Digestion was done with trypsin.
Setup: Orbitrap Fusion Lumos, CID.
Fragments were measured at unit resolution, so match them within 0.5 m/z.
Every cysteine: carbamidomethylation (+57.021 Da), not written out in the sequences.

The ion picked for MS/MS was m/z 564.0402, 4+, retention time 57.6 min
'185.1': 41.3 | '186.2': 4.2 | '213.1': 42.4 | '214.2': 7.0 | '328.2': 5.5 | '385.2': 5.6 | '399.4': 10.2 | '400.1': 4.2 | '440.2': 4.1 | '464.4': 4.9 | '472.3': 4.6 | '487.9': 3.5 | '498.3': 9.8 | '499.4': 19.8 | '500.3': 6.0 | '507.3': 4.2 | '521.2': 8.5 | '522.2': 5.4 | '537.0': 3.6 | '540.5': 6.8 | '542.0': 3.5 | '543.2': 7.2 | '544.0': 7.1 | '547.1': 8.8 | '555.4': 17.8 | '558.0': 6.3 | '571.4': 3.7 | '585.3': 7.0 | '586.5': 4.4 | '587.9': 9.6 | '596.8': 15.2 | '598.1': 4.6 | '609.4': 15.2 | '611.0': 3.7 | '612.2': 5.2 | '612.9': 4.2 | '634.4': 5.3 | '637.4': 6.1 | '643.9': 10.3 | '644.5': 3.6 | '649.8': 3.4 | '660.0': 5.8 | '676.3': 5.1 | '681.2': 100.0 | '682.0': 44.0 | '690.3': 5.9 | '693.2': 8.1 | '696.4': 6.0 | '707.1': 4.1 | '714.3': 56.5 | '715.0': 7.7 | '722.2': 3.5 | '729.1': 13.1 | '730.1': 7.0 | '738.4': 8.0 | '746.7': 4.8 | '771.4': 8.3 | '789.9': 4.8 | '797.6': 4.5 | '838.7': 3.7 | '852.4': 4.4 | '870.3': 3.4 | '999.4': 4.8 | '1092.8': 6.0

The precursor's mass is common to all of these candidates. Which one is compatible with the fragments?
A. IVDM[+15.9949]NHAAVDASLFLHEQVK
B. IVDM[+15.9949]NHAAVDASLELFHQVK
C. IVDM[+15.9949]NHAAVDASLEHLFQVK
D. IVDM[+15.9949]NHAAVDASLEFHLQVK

Choose C, IVDM[+15.9949]NHAAVDASLEHLFQVK.

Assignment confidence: confident
Peak annotations: y4+ 521.2, y5+ 634.4, y6+ 771.4, y11++ 643.9, y12++ 693.2, y13++ 729.1, y18+++ 681.2, y19+++ 714.3, b2+ 213.1, b3+ 328.2, b7++ 399.4, y16-H2O+++ 587.9, a2+ 185.1